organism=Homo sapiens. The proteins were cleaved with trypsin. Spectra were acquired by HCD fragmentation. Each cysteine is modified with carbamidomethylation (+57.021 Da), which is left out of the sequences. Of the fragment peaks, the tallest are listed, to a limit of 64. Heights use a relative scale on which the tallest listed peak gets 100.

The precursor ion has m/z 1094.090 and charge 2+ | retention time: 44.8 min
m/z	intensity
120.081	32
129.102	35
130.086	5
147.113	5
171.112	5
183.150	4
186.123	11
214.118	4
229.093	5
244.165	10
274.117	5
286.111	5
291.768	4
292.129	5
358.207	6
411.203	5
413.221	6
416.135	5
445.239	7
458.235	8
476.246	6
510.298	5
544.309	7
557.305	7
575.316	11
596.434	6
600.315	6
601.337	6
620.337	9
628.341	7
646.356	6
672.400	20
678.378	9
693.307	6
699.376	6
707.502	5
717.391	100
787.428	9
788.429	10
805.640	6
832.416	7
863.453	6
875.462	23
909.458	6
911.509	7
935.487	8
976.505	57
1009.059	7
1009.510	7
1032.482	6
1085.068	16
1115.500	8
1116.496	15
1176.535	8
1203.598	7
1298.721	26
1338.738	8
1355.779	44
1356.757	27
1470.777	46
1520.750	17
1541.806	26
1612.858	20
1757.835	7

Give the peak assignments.
Imm-F: 120.081
y1-18: 129.102
y1-17: 130.086
y1: 147.113
b2: 171.112
y2: 244.165
int(FGS-18): 274.117
int(FGS): 292.129
y3: 358.207
y4: 445.239
y5: 544.309
b6-18: 557.305
b6: 575.316
y11(2+): 601.337
b7-18: 628.341
b7: 646.356
y6: 672.400
y13(2+): 678.378
b8-18: 699.376
b8: 717.391
y7: 787.428
b9: 832.416
b18-17(2+): 863.453
y19(2+): 935.487
prec-18(2+): 1085.068
y12: 1298.721
y13-17: 1338.738
y14: 1470.777
y15: 1541.806
y16: 1612.858

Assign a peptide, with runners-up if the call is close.
VAFGSLAAN[Deamidated]GPTTLVDKVSNPK
ID confidence: 0.99
Also possible: none found

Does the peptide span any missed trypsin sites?
1 in total, after K17.

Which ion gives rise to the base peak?
The peak at m/z 717.391 is b8: the first 8 residues (VAFGSLAA), charge 1+.